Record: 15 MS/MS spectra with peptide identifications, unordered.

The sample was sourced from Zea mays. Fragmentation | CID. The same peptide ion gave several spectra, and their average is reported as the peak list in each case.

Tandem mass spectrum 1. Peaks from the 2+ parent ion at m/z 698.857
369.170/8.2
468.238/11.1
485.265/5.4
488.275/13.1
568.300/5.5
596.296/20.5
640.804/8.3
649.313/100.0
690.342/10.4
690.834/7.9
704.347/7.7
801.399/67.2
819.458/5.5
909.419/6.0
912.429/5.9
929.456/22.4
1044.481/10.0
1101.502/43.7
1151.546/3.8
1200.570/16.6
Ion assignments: y4 (488.275), y6 (704.347), y7 (801.399), y8 (929.456), y9 (1044.481), y10 (1101.502), y11 (1200.570), y12(2+) (649.313), b5 (468.238), b6 (596.296), b9 (909.419), b11 (1151.546), y8-NH3 (912.429), y12-NH3(2+) (640.804), a6 (568.300), int. PVGD (369.170)
Best hit: VPVGDQPTDIEAR, 0.99
PTMs: none | Share of listed intensity explained: 92%

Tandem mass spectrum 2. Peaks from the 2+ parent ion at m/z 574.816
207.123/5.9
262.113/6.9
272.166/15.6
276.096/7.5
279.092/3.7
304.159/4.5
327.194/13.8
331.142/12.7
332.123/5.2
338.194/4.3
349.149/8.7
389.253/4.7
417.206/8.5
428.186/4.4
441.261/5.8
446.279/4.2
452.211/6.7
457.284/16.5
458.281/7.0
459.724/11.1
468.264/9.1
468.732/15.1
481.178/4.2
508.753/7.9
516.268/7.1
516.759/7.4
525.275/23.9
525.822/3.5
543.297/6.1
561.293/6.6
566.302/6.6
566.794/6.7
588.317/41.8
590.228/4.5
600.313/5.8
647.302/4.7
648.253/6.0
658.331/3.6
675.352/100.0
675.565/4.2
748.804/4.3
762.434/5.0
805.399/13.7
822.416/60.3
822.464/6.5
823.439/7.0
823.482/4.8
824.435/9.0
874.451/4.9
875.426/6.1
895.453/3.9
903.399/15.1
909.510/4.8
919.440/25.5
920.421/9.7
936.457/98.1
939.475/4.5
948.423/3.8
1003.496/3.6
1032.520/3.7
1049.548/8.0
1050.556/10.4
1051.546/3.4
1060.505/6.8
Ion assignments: y2 (272.166), y4 (457.284), y5 (588.317), y6 (675.352), y7 (822.416), y8 (936.457), y8(2+) (468.732), y9 (1049.548), y9(2+) (525.275), b3 (327.194), b5 (561.293), y6-NH3 (658.331), y7-NH3 (805.399), y8-NH3 (919.440), y8-H2O(2+) (459.724), y9-NH3 (1032.520), y9-H2O(2+) (516.268), y9-NH3(2+) (516.759), b5-H2O (543.297), p-NH3(2+) (566.302), int. NF (262.113), int. SMG (276.096), int. NFS (349.149), y4 isotope (458.281), p-NH3(2+) isotope (566.794), y9 isotope (1050.556), y9 2nd isotope (1051.546)
Best hit: VLNFSMGKPR, 0.99
PTMs: none | Share of listed intensity explained: 71%

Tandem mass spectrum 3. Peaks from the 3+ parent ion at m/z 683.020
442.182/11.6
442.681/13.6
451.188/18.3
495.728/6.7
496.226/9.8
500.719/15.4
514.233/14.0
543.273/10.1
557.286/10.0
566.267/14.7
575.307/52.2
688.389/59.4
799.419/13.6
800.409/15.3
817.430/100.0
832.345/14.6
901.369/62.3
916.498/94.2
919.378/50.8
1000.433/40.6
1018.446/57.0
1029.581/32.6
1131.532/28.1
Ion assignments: y5 (575.307), y6 (688.389), y7 (817.430), y8 (916.498), y9 (1029.581), b4 (514.233), b8 (832.345), b9 (919.378), b10 (1018.446), b11 (1131.532), b11(2+) (566.267), y7-H2O (799.419), y7-NH3 (800.409), b4-H2O (496.226), b9-H2O (901.369), b9-H2O(2+) (451.188), b10-H2O (1000.433), b10-H2O(2+) (500.719)
Best hit: VNHYSSGSSVIVEISNLNK, 0.90
PTMs: none | Share of listed intensity explained: 93%

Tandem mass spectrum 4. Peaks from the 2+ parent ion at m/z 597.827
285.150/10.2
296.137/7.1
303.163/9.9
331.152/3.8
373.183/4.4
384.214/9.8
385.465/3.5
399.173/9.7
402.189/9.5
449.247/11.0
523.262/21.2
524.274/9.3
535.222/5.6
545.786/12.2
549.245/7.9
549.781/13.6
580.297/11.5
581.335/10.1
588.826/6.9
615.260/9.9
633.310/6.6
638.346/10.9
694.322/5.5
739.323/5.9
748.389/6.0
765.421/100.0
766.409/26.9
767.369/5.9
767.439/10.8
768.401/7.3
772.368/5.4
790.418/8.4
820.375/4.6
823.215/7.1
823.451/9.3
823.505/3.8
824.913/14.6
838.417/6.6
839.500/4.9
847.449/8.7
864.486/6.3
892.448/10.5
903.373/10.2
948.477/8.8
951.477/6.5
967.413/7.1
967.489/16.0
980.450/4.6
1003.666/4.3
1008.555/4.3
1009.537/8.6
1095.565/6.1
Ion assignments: y5 (581.335), y7 (765.421), y8 (864.486), y10 (1008.555), y11 (1095.565), b4 (331.152), b9 (838.417), b10 (951.477), y7-NH3 (748.389), y8-NH3 (847.449), b9-H2O (820.375), a4 (303.163), p-H2O(2+) (588.826)
Best hit: VSGSVPSSHIPK, 0.99
PTMs: none | Share of listed intensity explained: 33%

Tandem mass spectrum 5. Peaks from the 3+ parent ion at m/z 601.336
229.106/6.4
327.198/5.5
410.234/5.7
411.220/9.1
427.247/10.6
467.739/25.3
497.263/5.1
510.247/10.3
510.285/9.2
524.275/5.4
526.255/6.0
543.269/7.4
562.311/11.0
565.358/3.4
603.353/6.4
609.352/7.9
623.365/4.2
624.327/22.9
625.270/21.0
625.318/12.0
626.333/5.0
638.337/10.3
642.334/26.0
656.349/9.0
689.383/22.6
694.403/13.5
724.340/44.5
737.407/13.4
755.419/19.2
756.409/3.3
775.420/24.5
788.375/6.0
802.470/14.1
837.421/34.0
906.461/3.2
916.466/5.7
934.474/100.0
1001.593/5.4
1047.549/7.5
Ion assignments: y4 (510.247), y5 (625.270), y6 (724.340), y7 (837.421), y8 (934.474), y8(2+) (467.739), y9 (1047.549), y9(2+) (524.275), y11(2+) (624.327), b4 (427.247), b6 (642.334), b7 (755.419), y8-H2O (916.466), b7-H2O (737.407), int. VVQ (327.198), b7 isotope (756.409)
Best hit: VEVVQSLLPLVDSFEK, 0.99
PTMs: none | Share of listed intensity explained: 63%

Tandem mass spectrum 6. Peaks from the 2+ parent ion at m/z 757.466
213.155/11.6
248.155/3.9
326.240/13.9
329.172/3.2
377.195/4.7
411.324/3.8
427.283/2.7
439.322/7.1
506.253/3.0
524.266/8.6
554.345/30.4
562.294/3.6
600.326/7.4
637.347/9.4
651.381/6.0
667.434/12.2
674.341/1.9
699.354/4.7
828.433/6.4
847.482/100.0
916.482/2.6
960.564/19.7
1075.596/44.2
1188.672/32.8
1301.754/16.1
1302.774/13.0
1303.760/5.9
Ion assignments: y2 (248.155), y3 (377.195), y4 (524.266), y5 (637.347), y7 (847.482), y8 (960.564), y9 (1075.596), y10 (1188.672), y11 (1301.754), y11(2+) (651.381), b2 (213.155), b3 (326.240), b4 (439.322), b5 (554.345), b6 (667.434), y4-H2O (506.253), a4 (411.324), int. PLLFE (600.326), y11 isotope (1302.774), y11 2nd isotope (1303.760)
Best hit: VIILDIPLLFETK, 0.99
PTMs: none | Share of listed intensity explained: 93%

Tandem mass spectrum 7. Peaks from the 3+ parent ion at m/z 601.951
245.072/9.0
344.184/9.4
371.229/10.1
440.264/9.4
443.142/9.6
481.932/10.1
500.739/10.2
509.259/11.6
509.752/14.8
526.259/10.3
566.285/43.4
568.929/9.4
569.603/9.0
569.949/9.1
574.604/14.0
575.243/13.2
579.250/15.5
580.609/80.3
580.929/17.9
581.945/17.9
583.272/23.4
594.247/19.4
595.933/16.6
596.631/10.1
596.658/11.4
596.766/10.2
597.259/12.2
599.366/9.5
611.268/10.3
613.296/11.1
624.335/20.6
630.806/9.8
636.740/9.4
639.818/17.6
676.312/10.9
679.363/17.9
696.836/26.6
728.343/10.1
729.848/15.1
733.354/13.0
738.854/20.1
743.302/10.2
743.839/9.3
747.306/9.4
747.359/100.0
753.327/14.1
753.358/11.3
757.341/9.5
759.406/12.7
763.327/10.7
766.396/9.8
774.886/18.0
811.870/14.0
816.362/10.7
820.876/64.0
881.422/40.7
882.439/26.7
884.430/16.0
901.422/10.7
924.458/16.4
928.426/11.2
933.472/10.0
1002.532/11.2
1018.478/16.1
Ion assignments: y5 (509.259), y6 (566.285), y7 (679.363), y8 (766.396), y9 (881.422), y10 (1018.478), y11(2+) (583.272), y12(2+) (639.818), y13(2+) (696.836), y14(2+) (747.359), y15(2+) (820.876), y4-H2O (344.184), y10-H2O(2+) (500.739), y12-H2O(2+) (630.806), y14-NH3(2+) (738.854), y15-H2O(2+) (811.870), p-CH4SO(3+) (580.609), p-H2O(3+) (595.933), y9 isotope (882.439)
Best hit: YM(ox)TNLFHDSLGFGSAK, 0.99
PTMs: oxidation on M2 | Share of listed intensity explained: 51%

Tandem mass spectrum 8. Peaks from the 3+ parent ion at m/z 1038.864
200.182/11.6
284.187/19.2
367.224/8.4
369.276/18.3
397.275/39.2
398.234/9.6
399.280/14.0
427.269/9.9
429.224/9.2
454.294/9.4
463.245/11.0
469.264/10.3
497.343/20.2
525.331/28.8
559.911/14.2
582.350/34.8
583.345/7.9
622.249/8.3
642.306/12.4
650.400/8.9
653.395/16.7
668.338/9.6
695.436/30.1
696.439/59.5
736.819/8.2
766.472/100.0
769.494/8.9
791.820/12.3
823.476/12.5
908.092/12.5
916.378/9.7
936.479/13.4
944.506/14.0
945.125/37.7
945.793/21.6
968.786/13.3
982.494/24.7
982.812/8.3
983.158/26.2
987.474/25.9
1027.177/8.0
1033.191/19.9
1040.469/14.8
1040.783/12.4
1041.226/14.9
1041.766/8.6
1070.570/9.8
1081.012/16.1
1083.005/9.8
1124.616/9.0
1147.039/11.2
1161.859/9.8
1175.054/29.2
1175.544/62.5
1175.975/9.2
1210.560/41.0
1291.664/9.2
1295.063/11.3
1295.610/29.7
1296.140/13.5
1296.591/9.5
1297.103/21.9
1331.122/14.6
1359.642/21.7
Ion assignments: y19(2+) (1081.012), y21(2+) (1175.054), y22(2+) (1210.560), y24(2+) (1295.610), y25(2+) (1331.122), y26(2+) (1359.642), b3 (284.187), b4 (397.275), b5 (454.294), b6 (525.331), b7 (582.350), b8 (695.436), b9 (766.472), b13-H2O (1124.616), a4 (369.276), a6 (497.343), p-NH3(3+) (1033.191), b7 isotope (583.345), y21(2+) isotope (1175.544)
Best hit: VAIIGAGLAGMSTAVELLDQGHEVDLYESR, 0.90
PTMs: none | Share of listed intensity explained: 46%

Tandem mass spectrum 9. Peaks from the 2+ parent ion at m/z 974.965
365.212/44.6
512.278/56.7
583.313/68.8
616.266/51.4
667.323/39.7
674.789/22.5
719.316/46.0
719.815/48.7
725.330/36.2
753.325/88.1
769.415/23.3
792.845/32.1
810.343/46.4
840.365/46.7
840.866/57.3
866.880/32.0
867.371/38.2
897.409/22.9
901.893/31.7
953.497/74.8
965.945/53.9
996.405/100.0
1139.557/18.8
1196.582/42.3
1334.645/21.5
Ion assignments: y3 (365.212), y4 (512.278), y5 (583.313), y7 (769.415), y9 (953.497), y11 (1139.557), y12 (1196.582), y13(2+) (667.323), y16(2+) (840.365), b6 (616.266), b7 (753.325), b8 (810.343), b9 (867.371), b10 (996.405), b15(2+) (719.316), b16(2+) (792.845), b18(2+) (901.893), b14-H2O(2+) (674.789), a7 (725.330), p-H2O(2+) (965.945), b15(2+) isotope (719.815), y16(2+) isotope (840.866)
Best hit: VGIC(cam)GEHGGEPSSVAFFAK, 0.99
PTMs: carbamidomethylation on C4 | Share of listed intensity explained: 93%

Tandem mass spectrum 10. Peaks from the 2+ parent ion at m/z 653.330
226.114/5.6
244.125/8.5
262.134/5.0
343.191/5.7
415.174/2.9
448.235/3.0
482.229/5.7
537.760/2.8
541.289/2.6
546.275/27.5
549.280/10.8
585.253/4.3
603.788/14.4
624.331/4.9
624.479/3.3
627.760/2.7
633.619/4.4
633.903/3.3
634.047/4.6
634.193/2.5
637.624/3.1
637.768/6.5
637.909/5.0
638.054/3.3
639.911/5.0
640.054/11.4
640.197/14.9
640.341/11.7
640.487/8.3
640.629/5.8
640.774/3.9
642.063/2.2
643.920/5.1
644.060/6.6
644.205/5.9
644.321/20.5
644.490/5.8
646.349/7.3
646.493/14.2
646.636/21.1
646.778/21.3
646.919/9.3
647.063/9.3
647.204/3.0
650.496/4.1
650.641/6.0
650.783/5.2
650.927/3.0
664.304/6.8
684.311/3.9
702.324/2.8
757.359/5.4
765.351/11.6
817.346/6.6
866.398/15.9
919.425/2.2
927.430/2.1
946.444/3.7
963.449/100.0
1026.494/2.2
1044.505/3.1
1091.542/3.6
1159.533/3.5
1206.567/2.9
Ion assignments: y2 (262.134), y4 (448.235), y5 (549.280), y6 (664.304), y7 (765.351), y8 (866.398), y9 (963.449), y9(2+) (482.229), y10 (1091.542), y10(2+) (546.275), y11 (1206.567), y11(2+) (603.788), b3 (343.191), b5 (541.289), b7 (757.359), b10 (1044.505), b11 (1159.533), y2-H2O (244.125), y10-NH3(2+) (537.760), b6-H2O (624.331), b9-H2O (927.430), b10-H2O (1026.494), p-H2O(2+) (644.321), int. PTTD (415.174)
Best hit: VDKPTTDTSVDK, 0.99
PTMs: none | Share of listed intensity explained: 51%

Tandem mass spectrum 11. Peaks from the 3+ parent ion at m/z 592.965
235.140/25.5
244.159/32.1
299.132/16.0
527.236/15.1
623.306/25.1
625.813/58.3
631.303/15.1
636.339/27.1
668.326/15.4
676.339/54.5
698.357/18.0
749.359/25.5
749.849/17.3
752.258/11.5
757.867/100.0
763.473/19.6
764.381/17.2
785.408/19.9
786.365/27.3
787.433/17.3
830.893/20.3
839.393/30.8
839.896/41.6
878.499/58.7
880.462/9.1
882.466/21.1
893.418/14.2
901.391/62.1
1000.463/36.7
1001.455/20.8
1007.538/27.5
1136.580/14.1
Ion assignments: y2 (244.159), y7 (763.473), y8 (878.499), y9 (1007.538), y10 (1136.580), y11(2+) (625.813), y12(2+) (676.339), y13(2+) (757.867), y14(2+) (839.393), b4 (527.236), y13-NH3(2+) (749.359), y14-NH3(2+) (830.893), a2 (235.140), y13-NH3(2+) isotope (749.849), y14(2+) isotope (839.896)
Best hit: VYYTNEEN(deam)GLLHVPK, 0.99
PTMs: deamidation on N8 | Share of listed intensity explained: 59%

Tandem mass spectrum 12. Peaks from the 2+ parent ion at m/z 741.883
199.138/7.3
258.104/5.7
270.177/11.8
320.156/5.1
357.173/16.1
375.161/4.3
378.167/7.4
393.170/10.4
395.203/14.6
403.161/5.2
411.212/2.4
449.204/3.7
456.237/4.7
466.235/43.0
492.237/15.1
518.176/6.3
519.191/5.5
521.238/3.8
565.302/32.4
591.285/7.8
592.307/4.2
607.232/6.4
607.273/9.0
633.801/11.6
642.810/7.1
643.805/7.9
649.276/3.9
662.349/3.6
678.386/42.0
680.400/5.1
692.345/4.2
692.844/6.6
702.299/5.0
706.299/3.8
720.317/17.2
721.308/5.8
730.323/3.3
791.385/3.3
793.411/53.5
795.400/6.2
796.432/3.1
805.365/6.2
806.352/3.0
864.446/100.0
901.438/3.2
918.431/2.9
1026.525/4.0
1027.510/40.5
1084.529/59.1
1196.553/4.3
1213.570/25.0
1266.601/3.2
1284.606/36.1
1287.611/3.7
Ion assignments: y3 (395.203), y4 (466.235), y5 (565.302), y6 (678.386), y7 (793.411), y8 (864.446), y9 (1027.510), y10 (1084.529), y11 (1213.570), y12 (1284.606), y12(2+) (642.810), y13(2+) (692.345), b2 (199.138), b3 (270.177), b5 (456.237), b8 (805.365), y3-NH3 (378.167), y4-NH3 (449.204), y11-NH3 (1196.553), y12-H2O (1266.601), y12-H2O(2+) (633.801), int. AEG (258.104), int. VAEG (357.173), y13(2+) isotope (692.844)
Best hit: VVAEGYADLVAYGR, 0.99
PTMs: none | Share of listed intensity explained: 76%

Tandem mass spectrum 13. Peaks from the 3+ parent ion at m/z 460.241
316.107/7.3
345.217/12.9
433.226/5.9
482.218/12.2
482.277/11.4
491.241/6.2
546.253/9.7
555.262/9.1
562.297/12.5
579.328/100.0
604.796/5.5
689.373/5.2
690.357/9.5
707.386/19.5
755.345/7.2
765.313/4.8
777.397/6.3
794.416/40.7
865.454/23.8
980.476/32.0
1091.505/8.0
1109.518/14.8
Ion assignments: y3 (345.217), y4 (482.277), y5 (579.328), y6 (707.386), y7 (794.416), y8 (865.454), y8(2+) (433.226), y9 (980.476), y10 (1109.518), y10(2+) (555.262), y11(2+) (604.796), b11 (1091.505), b11(2+) (546.253), y5-NH3 (562.297), y6-NH3 (690.357), y7-NH3 (777.397), int. EDA (316.107)
Best hit: VAVEDASQPHGIR, 0.99
PTMs: none | Share of listed intensity explained: 90%

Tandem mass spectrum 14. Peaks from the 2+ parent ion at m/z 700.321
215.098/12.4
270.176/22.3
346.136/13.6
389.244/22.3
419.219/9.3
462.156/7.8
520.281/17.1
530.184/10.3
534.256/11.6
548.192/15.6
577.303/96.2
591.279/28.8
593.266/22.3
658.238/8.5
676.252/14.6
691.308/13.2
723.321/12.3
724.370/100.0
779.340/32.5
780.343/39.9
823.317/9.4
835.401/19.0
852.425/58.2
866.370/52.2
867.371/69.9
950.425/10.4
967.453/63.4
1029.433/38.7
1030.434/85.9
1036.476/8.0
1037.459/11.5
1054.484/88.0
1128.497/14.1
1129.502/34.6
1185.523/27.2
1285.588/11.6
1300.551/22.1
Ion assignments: y3 (389.244), y4 (520.281), y5 (577.303), y6 (724.370), y7 (852.425), y8 (967.453), y9 (1054.484), y10 (1185.523), y10(2+) (593.266), y11 (1300.551), b2 (215.098), b3 (346.136), b5 (548.192), b6 (676.252), b7 (823.317), y7-NH3 (835.401), y8-NH3 (950.425), y9-H2O (1036.476), y9-NH3 (1037.459), b5-H2O (530.184), b6-H2O (658.238), p-H2O(2+) (691.308), int. MSDQ (462.156)
Best hit: VDMSDQFGMTLR, 0.99
PTMs: none | Share of listed intensity explained: 59%

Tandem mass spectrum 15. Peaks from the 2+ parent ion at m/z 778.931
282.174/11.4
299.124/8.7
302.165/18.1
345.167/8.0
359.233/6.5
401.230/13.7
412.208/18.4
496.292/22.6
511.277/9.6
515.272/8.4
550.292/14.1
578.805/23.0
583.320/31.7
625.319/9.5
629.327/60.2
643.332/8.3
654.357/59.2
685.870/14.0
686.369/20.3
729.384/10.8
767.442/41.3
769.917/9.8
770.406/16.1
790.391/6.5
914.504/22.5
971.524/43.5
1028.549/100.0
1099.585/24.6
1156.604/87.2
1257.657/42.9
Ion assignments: y3 (359.233), y4 (496.292), y5 (583.320), y6 (654.357), y7 (767.442), y8 (914.504), y9 (971.524), y10 (1028.549), y11 (1099.585), y11(2+) (550.292), y12 (1156.604), y12(2+) (578.805), y13 (1257.657), y13(2+) (629.327), y14(2+) (685.870), y15(2+) (729.384), b4 (401.230), b8 (643.332), b9 (790.391), b3-H2O (282.174), b6-H2O (511.277), b8-H2O (625.319), p-H2O(2+) (769.917), p-NH3(2+) (770.406), int. SIT (302.165), y14(2+) isotope (686.369)
Best hit: VSITGAGGFIASHIAR, 0.99
PTMs: none | Share of listed intensity explained: 94%